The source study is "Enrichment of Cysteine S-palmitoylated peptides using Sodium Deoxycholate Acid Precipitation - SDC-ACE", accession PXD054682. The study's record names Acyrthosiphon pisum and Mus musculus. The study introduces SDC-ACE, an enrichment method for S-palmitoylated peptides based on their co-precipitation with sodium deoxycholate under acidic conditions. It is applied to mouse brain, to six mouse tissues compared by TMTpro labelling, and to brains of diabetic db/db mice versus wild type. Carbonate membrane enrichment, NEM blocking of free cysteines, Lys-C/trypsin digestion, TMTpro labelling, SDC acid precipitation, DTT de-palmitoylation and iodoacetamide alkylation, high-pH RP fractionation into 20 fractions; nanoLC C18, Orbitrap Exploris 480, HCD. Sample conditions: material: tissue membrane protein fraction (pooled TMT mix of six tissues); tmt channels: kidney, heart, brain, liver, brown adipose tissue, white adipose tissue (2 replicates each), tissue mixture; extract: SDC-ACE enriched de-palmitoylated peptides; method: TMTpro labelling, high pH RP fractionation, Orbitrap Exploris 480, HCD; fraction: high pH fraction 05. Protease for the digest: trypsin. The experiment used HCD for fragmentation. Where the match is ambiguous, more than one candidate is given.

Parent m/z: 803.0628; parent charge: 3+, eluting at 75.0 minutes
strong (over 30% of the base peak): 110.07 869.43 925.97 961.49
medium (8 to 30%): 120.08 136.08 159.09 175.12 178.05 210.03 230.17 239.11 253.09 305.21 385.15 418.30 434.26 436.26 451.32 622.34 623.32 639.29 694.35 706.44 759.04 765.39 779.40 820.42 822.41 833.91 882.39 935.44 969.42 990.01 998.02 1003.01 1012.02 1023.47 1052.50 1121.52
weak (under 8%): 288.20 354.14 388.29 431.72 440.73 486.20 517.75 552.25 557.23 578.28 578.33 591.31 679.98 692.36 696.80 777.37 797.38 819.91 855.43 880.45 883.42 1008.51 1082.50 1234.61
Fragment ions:
385.15: y3
486.20: y4
557.23: y5
434.26: b1
1023.47: b7
777.37: b11++
833.91: b12++
869.43: b13++
925.97: b14++
961.49: b15++
1012.02: b16++
1003.01: b16-H2O++
797.38: parent-NH3+++
239.11: int. TH
253.09: int. HD
354.14: int. THD
110.07: imm H
159.09: imm W
305.21: tag ion
Peptide: [TMTpro]-EWGSGSDTLRC[Carbamidomethyl]LALATHDN
Conf.: 0.80
Precursor neutral mass: 2406.167 Da